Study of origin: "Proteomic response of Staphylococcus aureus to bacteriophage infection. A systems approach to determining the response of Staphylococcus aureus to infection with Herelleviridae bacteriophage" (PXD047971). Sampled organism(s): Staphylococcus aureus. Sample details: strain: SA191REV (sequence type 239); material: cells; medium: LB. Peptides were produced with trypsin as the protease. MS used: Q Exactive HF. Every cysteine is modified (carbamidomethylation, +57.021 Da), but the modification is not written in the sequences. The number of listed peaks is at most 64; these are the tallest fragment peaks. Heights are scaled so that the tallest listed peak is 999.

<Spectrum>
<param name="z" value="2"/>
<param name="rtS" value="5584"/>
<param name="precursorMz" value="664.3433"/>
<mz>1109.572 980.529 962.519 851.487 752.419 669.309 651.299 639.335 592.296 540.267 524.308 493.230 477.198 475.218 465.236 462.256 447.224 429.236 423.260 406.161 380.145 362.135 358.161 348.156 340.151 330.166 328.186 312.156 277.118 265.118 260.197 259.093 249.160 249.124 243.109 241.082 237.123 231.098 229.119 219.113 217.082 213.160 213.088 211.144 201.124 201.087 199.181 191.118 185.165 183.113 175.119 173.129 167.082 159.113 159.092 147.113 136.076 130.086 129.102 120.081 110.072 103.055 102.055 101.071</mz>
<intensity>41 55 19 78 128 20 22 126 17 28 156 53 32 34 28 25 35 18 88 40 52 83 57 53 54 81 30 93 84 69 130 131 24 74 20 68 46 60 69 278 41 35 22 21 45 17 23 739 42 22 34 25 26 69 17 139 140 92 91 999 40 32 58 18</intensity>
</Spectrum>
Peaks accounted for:
147.113 y1 +K
260.197 y2 +L
423.260 y3 +Y
524.308 y4 +T
639.335 y5 +D
752.419 y6 +L
851.487 y7 +V
980.529 y8 +E
1109.572 y9 +E
219.113 b2 +AF
348.156 b3 +E
477.198 b4 +E
129.102 y1-H2O
130.086 y1-NH3
962.519 y8-H2O
191.118 a2
185.165 int. VL-CO
201.124 int. EV-CO
213.160 int. VL
217.082 int. DT
229.119 int. EV
231.098 int. EE-CO
237.123 int. TY-CO
241.082 int. EE-H2O
249.124 int. FE-CO
259.093 int. EE
265.118 int. TY
277.118 int. FE
312.156 int. LDT-H2O
328.186 int. VLD
330.166 int. LDT
340.151 int. EEV-H2O
358.161 int. EEV
362.135 int. DTY-H2O
380.145 int. DTY
406.161 int. FEE
429.236 int. VLDT
493.230 int. LDTY
102.055 imm(E)
120.081 imm(F)
136.076 imm(Y)
Top hit: AFEEVLDTYLK
Confidence: very strong, 99%
Other candidates: none
Modifications: none
Elemental formula: C62H94N12O20
Error: +1.0 ppm
Bond coverage: 9 of 10
Order not shown by the fragments: A1-F2